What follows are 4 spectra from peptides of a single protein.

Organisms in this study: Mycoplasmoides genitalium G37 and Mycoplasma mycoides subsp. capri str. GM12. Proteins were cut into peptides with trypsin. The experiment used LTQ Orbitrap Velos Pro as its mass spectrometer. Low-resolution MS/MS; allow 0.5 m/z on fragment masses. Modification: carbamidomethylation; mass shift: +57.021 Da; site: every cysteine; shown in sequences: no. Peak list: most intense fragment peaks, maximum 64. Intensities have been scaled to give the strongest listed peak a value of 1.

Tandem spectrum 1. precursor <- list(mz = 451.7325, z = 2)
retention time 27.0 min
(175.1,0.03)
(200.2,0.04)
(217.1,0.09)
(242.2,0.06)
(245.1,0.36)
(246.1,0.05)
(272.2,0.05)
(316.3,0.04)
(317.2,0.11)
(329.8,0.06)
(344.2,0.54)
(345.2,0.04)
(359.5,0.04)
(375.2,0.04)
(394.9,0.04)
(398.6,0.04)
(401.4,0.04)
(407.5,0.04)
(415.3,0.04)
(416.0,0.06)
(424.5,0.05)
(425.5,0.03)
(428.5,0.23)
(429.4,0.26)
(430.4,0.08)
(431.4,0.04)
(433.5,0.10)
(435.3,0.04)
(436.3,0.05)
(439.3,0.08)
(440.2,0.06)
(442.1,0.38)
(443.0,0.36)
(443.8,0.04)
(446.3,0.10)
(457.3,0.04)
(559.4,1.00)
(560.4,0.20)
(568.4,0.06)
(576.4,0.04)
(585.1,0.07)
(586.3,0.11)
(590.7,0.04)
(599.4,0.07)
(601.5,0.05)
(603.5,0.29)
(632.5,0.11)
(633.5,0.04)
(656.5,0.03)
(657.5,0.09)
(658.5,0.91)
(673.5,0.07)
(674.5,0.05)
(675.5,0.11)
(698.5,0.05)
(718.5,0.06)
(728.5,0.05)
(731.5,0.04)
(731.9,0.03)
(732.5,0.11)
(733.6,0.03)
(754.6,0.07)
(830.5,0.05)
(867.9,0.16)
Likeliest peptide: DEVIEAAR
Confidence in the match: near certain, 99%
Fragment matches: y1 (175.1), a2 (217.1), b2 (245.1), a3 (316.3), y3 (317.2), b3 (344.2), b4-H2O (439.3), y4 (446.3), b4 (457.3), y5 (559.4), y5 13C (560.4), b5 (586.3), b6 (657.5), y6 (658.5), b7 (728.5)

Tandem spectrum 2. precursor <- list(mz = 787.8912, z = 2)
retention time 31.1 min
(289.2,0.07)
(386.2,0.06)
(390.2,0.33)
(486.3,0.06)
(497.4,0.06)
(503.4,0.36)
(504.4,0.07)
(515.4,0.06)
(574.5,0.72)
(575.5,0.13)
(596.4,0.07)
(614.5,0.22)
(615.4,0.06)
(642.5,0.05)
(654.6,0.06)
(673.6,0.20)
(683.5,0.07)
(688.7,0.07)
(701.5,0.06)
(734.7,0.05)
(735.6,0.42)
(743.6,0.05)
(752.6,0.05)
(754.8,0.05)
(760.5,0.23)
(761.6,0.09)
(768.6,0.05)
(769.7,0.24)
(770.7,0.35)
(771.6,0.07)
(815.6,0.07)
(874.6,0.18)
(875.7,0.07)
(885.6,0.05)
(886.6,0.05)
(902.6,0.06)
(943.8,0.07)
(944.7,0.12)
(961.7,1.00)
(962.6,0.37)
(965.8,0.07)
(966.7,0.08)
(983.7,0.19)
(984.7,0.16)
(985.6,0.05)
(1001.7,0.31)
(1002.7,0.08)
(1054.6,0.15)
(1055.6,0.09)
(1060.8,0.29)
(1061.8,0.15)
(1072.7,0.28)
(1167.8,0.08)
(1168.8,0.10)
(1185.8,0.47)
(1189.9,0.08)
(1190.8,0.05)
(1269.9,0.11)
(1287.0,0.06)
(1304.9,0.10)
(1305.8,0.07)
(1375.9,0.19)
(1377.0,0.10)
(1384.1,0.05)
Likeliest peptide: AQADEVSNSVALTNR
Confidence in the match: near certain, 99%
Fragment matches: b4 (386.2), y3 (390.2), b5-H2O (497.4), y4 (503.4), y4 13C (504.4), b5 (515.4), y5 (574.5), y5 13C (575.5), b6-H2O (596.4), b6 (614.5), b6 13C (615.4), y6 (673.6), b7-H2O (683.5), y13 2+ (688.7), b7 (701.5), y14 2+ (752.6), y7 (760.5), y7 13C (761.6), b8 (815.6), y8 (874.6), y8 13C (875.7), b9-NH3 (885.6), b9 (902.6), y9-H2O (943.8), y9-NH3 (944.7), y9 (961.7), y9 13C (962.6), b10-H2O (983.7), b10 (1001.7), b10 13C (1002.7), b11-H2O (1054.6), b11-H2O 13C (1055.6), y10 (1060.8), y10 13C (1061.8), b11 (1072.7), b12-H2O (1167.8), b12-NH3 (1168.8), b12 (1185.8), y11 (1189.9), y11 13C (1190.8), y12 (1304.9), y12 13C (1305.8), y13 (1375.9), y13 13C (1377.0)

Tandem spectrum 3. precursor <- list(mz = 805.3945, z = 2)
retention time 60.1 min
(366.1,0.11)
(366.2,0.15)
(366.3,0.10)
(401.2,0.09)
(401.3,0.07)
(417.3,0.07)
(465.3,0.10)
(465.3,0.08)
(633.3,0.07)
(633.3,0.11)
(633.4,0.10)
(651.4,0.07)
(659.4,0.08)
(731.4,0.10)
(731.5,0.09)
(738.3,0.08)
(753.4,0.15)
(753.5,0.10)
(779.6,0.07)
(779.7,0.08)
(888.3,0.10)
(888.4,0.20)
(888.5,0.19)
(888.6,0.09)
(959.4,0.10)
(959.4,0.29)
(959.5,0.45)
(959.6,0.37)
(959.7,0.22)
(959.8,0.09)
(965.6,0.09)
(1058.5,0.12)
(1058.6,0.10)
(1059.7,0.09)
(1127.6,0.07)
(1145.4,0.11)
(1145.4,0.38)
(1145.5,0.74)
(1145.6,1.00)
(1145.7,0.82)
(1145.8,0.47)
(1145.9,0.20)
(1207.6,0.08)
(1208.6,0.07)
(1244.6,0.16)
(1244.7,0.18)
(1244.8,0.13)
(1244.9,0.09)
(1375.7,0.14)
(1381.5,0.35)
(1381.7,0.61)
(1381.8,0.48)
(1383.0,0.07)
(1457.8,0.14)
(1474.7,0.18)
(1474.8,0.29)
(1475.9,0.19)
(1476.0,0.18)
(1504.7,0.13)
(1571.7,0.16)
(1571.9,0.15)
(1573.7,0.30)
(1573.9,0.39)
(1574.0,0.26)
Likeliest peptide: IDHVSVANETFSYK
Confidence in the match: near certain, 99%
Fragment matches: b3 (366.2), b4 (465.3), b6-H2O (633.3), b6 (651.4), y7 (888.4), y8 (959.5), b9 (965.6), y9 (1058.5), y10-H2O (1127.6), y10 (1145.6), y11 (1244.7), y12 (1381.7)

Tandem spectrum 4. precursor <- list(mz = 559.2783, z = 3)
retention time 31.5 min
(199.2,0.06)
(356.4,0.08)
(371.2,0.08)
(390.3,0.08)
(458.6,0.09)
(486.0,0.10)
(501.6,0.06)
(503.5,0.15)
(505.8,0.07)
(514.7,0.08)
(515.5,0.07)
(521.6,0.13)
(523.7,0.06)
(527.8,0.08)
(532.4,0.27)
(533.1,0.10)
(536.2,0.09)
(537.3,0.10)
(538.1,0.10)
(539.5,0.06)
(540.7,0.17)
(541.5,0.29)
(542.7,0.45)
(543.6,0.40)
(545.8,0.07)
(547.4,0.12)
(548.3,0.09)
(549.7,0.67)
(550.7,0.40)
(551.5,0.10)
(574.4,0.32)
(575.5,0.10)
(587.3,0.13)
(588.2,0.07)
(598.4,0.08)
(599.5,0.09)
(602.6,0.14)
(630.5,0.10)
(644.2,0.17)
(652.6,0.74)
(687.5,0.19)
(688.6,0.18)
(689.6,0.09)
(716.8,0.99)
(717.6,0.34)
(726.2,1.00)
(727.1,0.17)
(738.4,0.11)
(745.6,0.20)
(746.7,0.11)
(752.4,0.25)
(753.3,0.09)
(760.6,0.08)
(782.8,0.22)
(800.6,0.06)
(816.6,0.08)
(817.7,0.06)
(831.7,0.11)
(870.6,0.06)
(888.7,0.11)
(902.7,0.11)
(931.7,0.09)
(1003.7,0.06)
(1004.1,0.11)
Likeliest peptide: TAQADEVSNSVALTNR
Confidence in the match: near certain, 99%
Fragment matches: y3 (390.3), b9 2+ (458.6), y4 (503.5), b11-H2O 2+ (542.7), y5 (574.4), y5 13C (575.5), b12 2+ (587.3), y12 2+ (652.6), y14 2+ (752.4), y7 (760.6)

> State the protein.
FMN-dependent NADH:quinone oxidoreductase (azoR, Q6MUK2, Mycoplasma mycoides).

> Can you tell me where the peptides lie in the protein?
TAQADEVSNSVALTNR (10-25), AQADEVSNSVALTNR (11-25), IDHVSVANETFSYK (100-113), DEVIEAAR (190-197).

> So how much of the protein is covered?
The peptides include 38 of the 199 residues of the protein (19%).